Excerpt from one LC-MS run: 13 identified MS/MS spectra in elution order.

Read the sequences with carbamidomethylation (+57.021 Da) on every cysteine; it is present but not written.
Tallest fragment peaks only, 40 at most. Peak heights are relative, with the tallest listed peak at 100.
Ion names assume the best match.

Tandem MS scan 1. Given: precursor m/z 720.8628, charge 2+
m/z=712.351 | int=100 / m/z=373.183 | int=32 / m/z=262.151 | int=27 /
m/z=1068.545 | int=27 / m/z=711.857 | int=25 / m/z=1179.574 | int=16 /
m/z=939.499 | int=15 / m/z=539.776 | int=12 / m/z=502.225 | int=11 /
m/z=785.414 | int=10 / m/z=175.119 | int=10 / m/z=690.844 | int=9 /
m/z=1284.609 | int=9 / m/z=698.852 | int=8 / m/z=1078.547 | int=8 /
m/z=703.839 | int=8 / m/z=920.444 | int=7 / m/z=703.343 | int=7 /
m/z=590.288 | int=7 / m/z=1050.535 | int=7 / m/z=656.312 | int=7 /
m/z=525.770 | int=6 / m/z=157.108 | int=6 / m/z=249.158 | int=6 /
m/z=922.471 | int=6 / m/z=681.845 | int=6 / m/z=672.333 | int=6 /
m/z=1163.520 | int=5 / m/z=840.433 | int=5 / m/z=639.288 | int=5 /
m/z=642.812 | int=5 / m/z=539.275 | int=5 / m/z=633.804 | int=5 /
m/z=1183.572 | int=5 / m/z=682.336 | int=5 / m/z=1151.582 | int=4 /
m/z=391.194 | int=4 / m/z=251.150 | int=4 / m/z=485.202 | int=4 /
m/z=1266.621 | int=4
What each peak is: [(157.108, "y1-18"), (175.119, "y1"), (251.150, "internal IH"), (262.151, "y2"), (373.183, "b3"), (391.194, "y3"), (485.202, "b4-17"), (502.225, "b4"), (525.770, "b9^2"), (590.288, "b10^2"), (633.804, "b11^2"), (639.288, "y5-17"), (642.812, "y11^2"), (656.312, "y5"), (672.333, "b6"), (711.857, "p-18^2"), (712.351, "p-17^2"), (785.414, "b7"), (840.433, "y7"), (922.471, "b8"), (939.499, "y8"), (1050.535, "b9"), (1068.545, "y9"), (1151.582, "a10"), (1179.574, "b10"), (1183.572, "y10"), (1266.621, "b11"), (1284.609, "y11")]
Rank 1: RTDEVAIHQESR
Match probability: 0.99
Competing matches: none in contention
Theoretical neutral mass: 1439.7117 Da
Error: -0.5 ppm
Explained intensity: 81%

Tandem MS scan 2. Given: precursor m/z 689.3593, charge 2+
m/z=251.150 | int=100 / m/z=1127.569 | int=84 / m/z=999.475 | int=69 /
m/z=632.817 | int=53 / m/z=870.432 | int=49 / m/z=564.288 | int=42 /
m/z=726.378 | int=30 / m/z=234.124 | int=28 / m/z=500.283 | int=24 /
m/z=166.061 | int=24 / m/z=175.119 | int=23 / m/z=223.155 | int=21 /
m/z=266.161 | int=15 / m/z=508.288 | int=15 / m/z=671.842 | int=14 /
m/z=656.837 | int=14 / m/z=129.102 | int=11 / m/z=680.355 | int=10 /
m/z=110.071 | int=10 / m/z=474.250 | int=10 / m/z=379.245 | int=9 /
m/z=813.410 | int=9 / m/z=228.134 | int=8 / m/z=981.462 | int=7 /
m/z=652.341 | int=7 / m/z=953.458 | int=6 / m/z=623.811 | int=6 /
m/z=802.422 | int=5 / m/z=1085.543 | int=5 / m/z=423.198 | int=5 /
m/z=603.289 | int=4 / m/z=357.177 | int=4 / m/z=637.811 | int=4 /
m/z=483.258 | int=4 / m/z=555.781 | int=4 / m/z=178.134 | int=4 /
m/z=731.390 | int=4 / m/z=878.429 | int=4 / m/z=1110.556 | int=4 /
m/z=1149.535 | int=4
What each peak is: [(110.071, "imm(H)"), (175.119, "y1"), (223.155, "a2"), (251.150, "b2"), (266.161, "internal HK"), (379.245, "b3"), (483.258, "y4-17"), (500.283, "y4"), (508.288, "b4"), (564.288, "y10^2"), (623.811, "y11-18^2"), (632.817, "y11^2"), (652.341, "b6"), (680.355, "p-18^2"), (726.378, "y6"), (731.390, "b7-18"), (813.410, "y7"), (870.432, "y8"), (878.429, "b8"), (981.462, "y9-18"), (999.475, "y9"), (1127.569, "y10")]
Rank 1: LHKEGSPEPLDR
Match probability: 0.99
Competing matches: none in contention
Theoretical neutral mass: 1376.7048 Da
Error: -0.6 ppm
Explained intensity: 79%

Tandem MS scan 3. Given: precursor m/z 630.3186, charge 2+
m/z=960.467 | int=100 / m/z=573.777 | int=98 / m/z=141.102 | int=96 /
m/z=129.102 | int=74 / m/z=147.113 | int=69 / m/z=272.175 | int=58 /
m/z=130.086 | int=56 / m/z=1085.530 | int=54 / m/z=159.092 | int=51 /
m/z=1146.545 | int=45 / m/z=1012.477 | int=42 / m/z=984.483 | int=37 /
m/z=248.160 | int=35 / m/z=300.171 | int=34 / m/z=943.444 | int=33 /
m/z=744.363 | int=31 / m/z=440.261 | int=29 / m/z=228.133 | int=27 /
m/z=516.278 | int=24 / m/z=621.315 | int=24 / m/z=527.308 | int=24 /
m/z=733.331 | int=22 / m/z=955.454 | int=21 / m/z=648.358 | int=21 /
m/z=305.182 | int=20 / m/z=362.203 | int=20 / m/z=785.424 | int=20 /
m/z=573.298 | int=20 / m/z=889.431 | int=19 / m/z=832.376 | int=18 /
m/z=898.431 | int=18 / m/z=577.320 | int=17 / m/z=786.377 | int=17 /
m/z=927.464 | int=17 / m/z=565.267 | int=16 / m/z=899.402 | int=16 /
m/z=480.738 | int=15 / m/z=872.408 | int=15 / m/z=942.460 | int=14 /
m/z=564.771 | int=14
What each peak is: [(129.102, "y1-18"), (130.086, "y1-17"), (147.113, "y1"), (159.092, "imm(W)"), (248.160, "y2"), (272.175, "a2"), (300.171, "b2"), (305.182, "y3"), (362.203, "y4"), (480.738, "y10^2"), (516.278, "y6"), (527.308, "b4"), (564.771, "y11-18^2"), (565.267, "y11-17^2"), (573.298, "y7"), (573.777, "y11^2"), (621.315, "p-18^2"), (733.331, "y8"), (744.363, "b6"), (872.408, "y9-17"), (889.431, "y9"), (898.431, "b8"), (927.464, "a9"), (942.460, "y10-18"), (943.444, "y10-17"), (955.454, "b9"), (960.467, "y10"), (984.483, "a10"), (1012.477, "b10"), (1146.545, "y11")]
Rank 1: IWARCGPGGGTK
Match probability: 0.99
Competing matches: none in contention
Theoretical neutral mass: 1258.6241 Da
Error: -1.1 ppm
Explained intensity: 77%

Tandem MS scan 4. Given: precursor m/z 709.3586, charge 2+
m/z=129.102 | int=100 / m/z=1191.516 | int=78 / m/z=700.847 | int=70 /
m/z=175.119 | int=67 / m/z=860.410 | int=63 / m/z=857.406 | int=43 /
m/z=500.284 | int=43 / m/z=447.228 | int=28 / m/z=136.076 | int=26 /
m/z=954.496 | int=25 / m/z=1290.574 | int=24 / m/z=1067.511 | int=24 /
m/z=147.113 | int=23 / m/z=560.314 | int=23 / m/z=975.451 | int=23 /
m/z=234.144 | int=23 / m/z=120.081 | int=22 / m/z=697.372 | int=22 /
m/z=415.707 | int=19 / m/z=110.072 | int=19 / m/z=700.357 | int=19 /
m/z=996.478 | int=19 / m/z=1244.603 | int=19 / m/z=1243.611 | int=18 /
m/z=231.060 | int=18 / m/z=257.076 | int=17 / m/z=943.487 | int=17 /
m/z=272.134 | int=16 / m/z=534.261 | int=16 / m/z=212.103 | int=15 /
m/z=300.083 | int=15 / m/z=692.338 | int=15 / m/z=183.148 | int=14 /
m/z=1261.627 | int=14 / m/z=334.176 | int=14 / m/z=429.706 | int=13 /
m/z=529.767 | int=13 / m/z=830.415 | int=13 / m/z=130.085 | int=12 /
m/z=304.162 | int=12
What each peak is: [(110.072, "imm(H)"), (136.076, "imm(Y)"), (175.119, "y1"), (272.134, "y2-17"), (334.176, "b3"), (429.706, "b7^2"), (447.228, "y4"), (529.767, "b9^2"), (534.261, "y9-17^2"), (560.314, "y5"), (697.372, "y6"), (700.357, "p-18^2"), (700.847, "p-17^2"), (857.406, "y7"), (996.478, "y8-17"), (1067.511, "y9-17"), (1243.611, "b11")]
Rank 1: YGIARCHLSANR
Match probability: 0.99
Competing matches: none in contention
Theoretical neutral mass: 1416.7045 Da
Error: -1.3 ppm
Explained intensity: 42%

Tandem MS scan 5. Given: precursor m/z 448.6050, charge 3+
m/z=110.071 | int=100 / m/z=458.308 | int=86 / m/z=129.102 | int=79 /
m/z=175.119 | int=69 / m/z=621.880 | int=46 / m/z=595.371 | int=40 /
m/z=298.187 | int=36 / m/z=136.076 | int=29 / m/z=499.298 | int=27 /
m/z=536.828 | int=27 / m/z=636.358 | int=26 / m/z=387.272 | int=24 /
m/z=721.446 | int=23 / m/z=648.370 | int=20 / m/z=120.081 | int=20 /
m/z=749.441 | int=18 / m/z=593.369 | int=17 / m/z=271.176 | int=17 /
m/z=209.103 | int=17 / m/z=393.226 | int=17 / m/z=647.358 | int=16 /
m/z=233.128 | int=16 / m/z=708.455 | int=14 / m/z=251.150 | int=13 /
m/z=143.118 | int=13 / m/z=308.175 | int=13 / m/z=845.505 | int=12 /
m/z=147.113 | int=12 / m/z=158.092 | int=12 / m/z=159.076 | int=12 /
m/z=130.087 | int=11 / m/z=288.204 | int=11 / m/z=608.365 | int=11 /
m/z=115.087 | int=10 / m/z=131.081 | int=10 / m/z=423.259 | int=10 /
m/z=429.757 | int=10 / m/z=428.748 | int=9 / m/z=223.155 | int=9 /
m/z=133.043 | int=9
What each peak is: [(110.071, "imm(H)"), (131.081, "a2"), (158.092, "y1-17"), (159.076, "b2"), (175.119, "y1"), (209.103, "internal HA"), (223.155, "internal HL-28"), (251.150, "internal HL"), (271.176, "y2-17"), (288.204, "y2"), (298.187, "y5^2"), (387.272, "y3"), (423.259, "y7^2"), (458.308, "y4"), (499.298, "b5"), (536.828, "y9^2"), (593.369, "y10^2"), (595.371, "y5"), (608.365, "a6"), (621.880, "y11^2"), (636.358, "b6"), (708.455, "y6"), (721.446, "a7"), (749.441, "b7"), (845.505, "y7")]
Rank 1: TGIARHLHAVIR
Match probability: 0.99
Competing matches: none in contention
Theoretical neutral mass: 1342.7946 Da
Error: -1.1 ppm
Explained intensity: 71%

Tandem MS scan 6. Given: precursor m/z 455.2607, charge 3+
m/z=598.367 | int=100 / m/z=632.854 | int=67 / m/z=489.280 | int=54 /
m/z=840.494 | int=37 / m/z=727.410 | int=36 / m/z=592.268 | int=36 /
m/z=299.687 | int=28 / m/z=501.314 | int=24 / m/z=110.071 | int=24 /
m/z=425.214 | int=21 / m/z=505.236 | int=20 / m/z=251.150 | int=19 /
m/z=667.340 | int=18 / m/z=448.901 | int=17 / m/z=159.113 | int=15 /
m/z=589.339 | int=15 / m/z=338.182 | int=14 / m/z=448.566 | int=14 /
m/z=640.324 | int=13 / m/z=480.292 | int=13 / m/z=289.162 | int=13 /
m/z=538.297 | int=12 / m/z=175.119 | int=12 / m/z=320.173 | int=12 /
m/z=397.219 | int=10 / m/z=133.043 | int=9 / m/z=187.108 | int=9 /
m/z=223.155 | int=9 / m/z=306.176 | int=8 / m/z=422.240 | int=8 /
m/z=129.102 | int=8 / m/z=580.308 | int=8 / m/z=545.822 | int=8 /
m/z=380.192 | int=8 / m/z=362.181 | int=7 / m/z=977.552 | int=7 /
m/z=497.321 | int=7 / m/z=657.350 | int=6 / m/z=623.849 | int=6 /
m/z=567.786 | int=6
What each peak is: [(110.071, "imm(H)"), (159.113, "a2"), (175.119, "y1"), (187.108, "b2"), (223.155, "internal LH-28"), (251.150, "internal LH"), (299.687, "y5^2"), (320.173, "internal SLH-18"), (338.182, "internal SLH"), (362.181, "internal HLE-18"), (380.192, "internal HLE"), (422.240, "y11^3"), (425.214, "internal SSLH"), (489.280, "y8^2"), (501.314, "y4"), (545.822, "y9^2"), (589.339, "y10^2"), (598.367, "y5"), (623.849, "y11-18^2"), (632.854, "y11^2"), (727.410, "y6"), (840.494, "y7"), (977.552, "y8")]
Rank 1: VSSLHLEPPKTR
Match probability: 0.99
Competing matches: none in contention
Theoretical neutral mass: 1362.7619 Da
Error: -1.2 ppm
Explained intensity: 72%

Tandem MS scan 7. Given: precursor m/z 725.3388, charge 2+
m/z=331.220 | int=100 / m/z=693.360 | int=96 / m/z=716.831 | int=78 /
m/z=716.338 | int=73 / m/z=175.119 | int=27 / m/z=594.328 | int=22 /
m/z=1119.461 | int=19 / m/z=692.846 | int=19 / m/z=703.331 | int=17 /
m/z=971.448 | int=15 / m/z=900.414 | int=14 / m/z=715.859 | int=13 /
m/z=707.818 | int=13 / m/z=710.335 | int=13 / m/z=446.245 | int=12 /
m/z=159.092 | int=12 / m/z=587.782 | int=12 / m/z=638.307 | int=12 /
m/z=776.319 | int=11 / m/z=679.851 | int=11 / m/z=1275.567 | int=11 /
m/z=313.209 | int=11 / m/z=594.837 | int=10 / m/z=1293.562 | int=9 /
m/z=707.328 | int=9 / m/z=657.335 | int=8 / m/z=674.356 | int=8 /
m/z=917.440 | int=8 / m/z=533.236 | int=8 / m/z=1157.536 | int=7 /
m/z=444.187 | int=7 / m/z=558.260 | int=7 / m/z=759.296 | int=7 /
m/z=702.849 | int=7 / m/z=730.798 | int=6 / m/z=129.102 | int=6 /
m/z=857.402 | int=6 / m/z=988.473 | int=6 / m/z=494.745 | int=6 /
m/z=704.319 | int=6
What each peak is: [(159.092, "imm(W)"), (175.119, "y1"), (313.209, "y2-18"), (331.220, "y2"), (444.187, "b4-18"), (446.245, "y3"), (494.745, "y8^2"), (533.236, "b5"), (558.260, "y4-17"), (587.782, "y9^2"), (638.307, "y10^2"), (657.335, "y5-17"), (674.356, "y5"), (716.338, "p-18^2"), (716.831, "p-17^2"), (759.296, "b7-17"), (776.319, "b7"), (900.414, "y7-17"), (917.440, "y7"), (971.448, "y8-17"), (988.473, "y8"), (1119.461, "b10"), (1157.536, "y9-17"), (1275.567, "b11")]
Rank 1: SSTWANEVEDRR
Match probability: 0.99
Competing matches: none in contention
Theoretical neutral mass: 1448.6644 Da
Error: -0.9 ppm
Explained intensity: 65%

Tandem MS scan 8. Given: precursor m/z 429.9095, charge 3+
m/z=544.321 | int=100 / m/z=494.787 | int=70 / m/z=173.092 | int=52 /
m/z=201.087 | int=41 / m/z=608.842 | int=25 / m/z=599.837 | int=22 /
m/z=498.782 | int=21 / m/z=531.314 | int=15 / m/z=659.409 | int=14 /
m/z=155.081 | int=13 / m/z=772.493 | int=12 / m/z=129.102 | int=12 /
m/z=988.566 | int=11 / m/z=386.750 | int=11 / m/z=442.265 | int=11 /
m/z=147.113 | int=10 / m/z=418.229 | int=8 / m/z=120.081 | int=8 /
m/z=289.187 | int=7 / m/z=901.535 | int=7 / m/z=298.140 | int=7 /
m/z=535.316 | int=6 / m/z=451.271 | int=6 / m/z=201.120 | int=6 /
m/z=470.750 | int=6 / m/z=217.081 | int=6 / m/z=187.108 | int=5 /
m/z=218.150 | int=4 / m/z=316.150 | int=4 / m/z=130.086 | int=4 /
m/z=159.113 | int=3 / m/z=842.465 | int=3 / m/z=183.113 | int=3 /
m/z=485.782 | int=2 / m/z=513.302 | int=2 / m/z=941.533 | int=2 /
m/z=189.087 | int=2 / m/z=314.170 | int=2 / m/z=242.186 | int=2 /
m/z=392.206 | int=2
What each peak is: [(129.102, "y1-18"), (130.086, "y1-17"), (147.113, "y1"), (159.113, "internal VS-28"), (173.092, "a2"), (187.108, "internal VS"), (189.087, "internal SE-28"), (201.087, "b2"), (217.081, "internal SE"), (218.150, "y2"), (242.186, "internal LK"), (289.187, "y3"), (298.140, "internal EVS-18"), (314.170, "internal IEA"), (316.150, "internal EVS"), (386.750, "y7^2"), (418.229, "y4"), (442.265, "y8-18^2"), (451.271, "y8^2"), (485.782, "y9-18^2"), (494.787, "y9^2"), (513.302, "y5-18"), (531.314, "y5"), (535.316, "y10-18^2"), (544.321, "y10^2"), (599.837, "y11-18^2"), (608.842, "y11^2"), (659.409, "y6"), (772.493, "y7"), (901.535, "y8"), (988.566, "y9")]
Rank 1: AEVSELKIEAAK
Match probability: 0.99
Competing matches: none in contention
Theoretical neutral mass: 1286.7082 Da
Error: -1.2 ppm
Explained intensity: 88%

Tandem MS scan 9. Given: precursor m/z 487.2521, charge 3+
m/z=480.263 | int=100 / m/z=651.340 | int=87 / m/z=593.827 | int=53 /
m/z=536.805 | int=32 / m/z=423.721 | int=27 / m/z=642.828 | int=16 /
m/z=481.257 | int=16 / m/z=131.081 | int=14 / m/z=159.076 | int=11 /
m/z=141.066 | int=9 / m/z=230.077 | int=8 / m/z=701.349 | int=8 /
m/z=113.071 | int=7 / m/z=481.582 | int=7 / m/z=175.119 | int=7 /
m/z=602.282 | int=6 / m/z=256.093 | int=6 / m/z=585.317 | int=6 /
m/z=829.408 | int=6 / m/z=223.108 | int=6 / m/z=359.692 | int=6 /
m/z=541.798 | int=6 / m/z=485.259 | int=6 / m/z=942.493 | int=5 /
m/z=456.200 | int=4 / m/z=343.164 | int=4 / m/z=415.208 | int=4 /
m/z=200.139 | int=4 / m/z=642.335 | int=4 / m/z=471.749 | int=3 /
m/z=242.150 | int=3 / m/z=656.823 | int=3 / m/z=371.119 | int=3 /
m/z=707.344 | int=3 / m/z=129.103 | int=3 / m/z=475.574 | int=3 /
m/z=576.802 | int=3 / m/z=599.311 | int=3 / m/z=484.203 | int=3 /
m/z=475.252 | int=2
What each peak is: [(131.081, "a2"), (141.066, "b2-18"), (159.076, "b2"), (175.119, "y1"), (230.077, "internal DN"), (242.150, "internal LQ"), (256.093, "b3-18"), (343.164, "internal DNI"), (359.692, "y5^2"), (371.119, "b4-17"), (415.208, "y6-17^2"), (423.721, "y6^2"), (471.749, "y7-17^2"), (480.263, "y7^2"), (481.582, "p-17^3"), (484.203, "b5-17"), (536.805, "y8^2"), (585.317, "y9-17^2"), (593.827, "y9^2"), (602.282, "y4-17"), (642.335, "y10-18^2"), (642.828, "y10-17^2"), (651.340, "y10^2"), (701.349, "y5-17"), (829.408, "y6-17"), (942.493, "y7-17")]
Rank 1: GTDNILQVCQRR
Match probability: 0.99
Competing matches: none in contention
Theoretical neutral mass: 1458.7361 Da
Error: -1.1 ppm
Explained intensity: 86%

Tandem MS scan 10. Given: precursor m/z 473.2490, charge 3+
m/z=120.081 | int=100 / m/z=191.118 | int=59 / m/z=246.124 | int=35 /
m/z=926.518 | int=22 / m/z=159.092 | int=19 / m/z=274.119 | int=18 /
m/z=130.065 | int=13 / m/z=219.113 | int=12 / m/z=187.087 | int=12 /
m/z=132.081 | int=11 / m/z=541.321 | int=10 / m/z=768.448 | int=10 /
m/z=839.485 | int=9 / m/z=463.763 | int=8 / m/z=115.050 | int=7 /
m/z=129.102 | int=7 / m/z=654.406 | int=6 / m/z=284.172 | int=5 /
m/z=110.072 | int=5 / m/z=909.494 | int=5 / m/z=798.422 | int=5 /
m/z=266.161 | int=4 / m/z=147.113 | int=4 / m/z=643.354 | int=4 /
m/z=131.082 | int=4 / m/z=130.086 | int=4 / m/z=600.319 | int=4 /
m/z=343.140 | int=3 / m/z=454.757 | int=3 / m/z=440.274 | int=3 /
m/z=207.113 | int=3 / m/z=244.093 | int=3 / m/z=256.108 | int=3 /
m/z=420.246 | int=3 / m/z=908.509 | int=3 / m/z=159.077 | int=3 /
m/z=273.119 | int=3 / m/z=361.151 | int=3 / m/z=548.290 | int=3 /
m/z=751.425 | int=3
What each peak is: [(110.072, "imm(H)"), (120.081, "imm(F)"), (129.102, "y1-18"), (130.086, "y1-17"), (131.082, "internal SA-28"), (147.113, "y1"), (159.077, "internal SA"), (159.092, "imm(W)"), (191.118, "a2"), (219.113, "b2"), (246.124, "internal SW-28"), (256.108, "internal SW-18"), (266.161, "y2-18"), (273.119, "internal SAN"), (274.119, "internal SW"), (284.172, "y2"), (343.140, "internal SWS-18"), (361.151, "internal SWS"), (420.246, "y7^2"), (440.274, "y3"), (454.757, "y8-18^2"), (463.763, "y8^2"), (541.321, "y4"), (548.290, "y9-17^2"), (600.319, "y10^2"), (654.406, "y5"), (751.425, "y6-17"), (768.448, "y6"), (839.485, "y7"), (908.509, "y8-18"), (909.494, "y8-17"), (926.518, "y8")]
Rank 1: AFSWSANLTRHK
Match probability: 0.99
Competing matches: none in contention
Theoretical neutral mass: 1416.7262 Da
Error: -0.7 ppm
Explained intensity: 87%

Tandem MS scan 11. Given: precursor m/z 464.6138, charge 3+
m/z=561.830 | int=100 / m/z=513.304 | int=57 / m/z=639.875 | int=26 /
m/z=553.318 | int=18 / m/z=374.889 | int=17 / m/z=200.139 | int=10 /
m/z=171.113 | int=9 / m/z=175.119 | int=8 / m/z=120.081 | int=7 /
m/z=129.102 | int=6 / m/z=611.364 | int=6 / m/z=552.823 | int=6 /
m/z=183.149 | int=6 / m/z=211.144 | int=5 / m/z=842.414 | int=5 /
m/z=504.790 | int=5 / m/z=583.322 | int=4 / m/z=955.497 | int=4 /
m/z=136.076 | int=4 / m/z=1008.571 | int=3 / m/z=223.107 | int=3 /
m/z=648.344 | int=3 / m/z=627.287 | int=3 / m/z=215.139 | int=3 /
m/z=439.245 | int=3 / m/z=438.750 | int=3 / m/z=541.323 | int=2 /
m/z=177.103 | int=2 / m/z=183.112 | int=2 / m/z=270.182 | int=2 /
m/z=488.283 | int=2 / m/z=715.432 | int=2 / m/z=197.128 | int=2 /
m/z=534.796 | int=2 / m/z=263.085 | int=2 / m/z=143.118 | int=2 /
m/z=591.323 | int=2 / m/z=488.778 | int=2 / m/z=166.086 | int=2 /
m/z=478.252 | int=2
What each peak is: [(143.118, "a2"), (171.113, "b2"), (175.119, "y1"), (197.128, "internal VP"), (270.182, "b3"), (374.889, "y9^3"), (504.790, "y8-17^2"), (513.304, "y8^2"), (553.318, "y9-17^2"), (561.830, "y9^2"), (611.364, "y10^2"), (639.875, "y11^2"), (715.432, "y5"), (1008.571, "y8-17")]
Rank 1: LGVPPGRLWIQR
Match probability: 0.99
Competing matches: none in contention
Theoretical neutral mass: 1390.8197 Da
Error: -0.1 ppm
Explained intensity: 73%

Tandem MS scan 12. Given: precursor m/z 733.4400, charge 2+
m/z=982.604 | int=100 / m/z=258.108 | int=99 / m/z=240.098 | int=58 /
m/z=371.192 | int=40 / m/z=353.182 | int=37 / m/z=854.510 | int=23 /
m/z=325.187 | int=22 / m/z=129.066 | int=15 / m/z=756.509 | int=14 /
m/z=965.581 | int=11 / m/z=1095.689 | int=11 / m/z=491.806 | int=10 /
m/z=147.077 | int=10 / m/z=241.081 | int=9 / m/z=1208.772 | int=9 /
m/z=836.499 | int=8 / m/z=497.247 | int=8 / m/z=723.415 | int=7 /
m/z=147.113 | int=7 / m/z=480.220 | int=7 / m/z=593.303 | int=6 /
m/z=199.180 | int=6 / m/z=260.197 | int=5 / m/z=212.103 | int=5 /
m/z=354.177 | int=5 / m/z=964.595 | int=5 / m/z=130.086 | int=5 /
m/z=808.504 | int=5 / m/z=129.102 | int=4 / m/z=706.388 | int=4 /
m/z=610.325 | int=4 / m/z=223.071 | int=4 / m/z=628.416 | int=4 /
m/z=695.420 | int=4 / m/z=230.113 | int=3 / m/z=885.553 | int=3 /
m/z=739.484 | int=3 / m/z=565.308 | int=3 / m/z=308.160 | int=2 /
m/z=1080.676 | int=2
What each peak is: [(129.102, "y1-18"), (130.086, "y1-17"), (147.113, "y1"), (230.113, "a2"), (240.098, "b2-18"), (241.081, "b2-17"), (258.108, "b2"), (260.197, "y2"), (353.182, "b3-18"), (371.192, "b3"), (491.806, "y8^2"), (497.247, "internal PENR"), (723.415, "internal PENRLL"), (739.484, "y6-17"), (756.509, "y6"), (885.553, "y7"), (964.595, "y8-18"), (965.581, "y8-17"), (982.604, "y8"), (1095.689, "y9"), (1208.772, "y10")]
Rank 1: EQLIPENRLLLK
Match probability: 0.99
Competing matches: none in contention
Theoretical neutral mass: 1464.8664 Da
Error: -0.7 ppm
Explained intensity: 77%

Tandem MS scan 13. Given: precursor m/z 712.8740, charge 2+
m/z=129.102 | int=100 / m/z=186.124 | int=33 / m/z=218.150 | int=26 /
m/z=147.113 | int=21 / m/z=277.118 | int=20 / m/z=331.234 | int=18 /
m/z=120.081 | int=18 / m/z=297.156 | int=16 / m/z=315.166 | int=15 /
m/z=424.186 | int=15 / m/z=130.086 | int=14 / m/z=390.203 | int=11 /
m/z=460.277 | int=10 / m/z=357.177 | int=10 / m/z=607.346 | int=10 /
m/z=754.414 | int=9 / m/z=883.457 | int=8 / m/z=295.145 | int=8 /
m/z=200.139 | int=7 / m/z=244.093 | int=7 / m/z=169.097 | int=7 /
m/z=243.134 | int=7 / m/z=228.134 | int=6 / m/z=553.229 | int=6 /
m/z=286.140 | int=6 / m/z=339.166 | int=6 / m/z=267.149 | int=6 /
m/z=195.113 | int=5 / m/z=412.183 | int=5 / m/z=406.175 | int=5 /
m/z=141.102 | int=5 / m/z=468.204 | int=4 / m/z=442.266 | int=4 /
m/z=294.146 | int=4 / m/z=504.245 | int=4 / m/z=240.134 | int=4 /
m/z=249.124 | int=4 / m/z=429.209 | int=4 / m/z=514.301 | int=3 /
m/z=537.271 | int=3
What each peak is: [(120.081, "imm(F)"), (129.102, "y1-18"), (130.086, "y1-17"), (147.113, "y1"), (169.097, "b2-17"), (186.124, "b2"), (200.139, "y2-18"), (218.150, "y2"), (228.134, "internal NL"), (243.134, "internal LE"), (244.093, "internal EN"), (249.124, "internal EF-28"), (267.149, "internal FF-28"), (277.118, "internal EF"), (295.145, "internal FF"), (297.156, "b3-18"), (315.166, "b3"), (331.234, "y3"), (339.166, "internal ENL-18"), (357.177, "internal ENL"), (390.203, "internal LEF"), (406.175, "internal EFF-18"), (412.183, "b4-17"), (424.186, "internal EFF"), (429.209, "b4"), (442.266, "y4-18"), (460.277, "y4"), (504.245, "internal NLEF"), (537.271, "internal LEFF"), (553.229, "internal EFFE"), (607.346, "y5"), (754.414, "y6"), (883.457, "y7")]
Rank 1: GKENLEFFELAK
Match probability: 0.99
Competing matches: none in contention
Theoretical neutral mass: 1423.7347 Da
Error: -0.9 ppm
Explained intensity: 93%

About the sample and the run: The sample: run type: standard. Note that fragmentation was by HCD. The sample consists of synthetic peptides.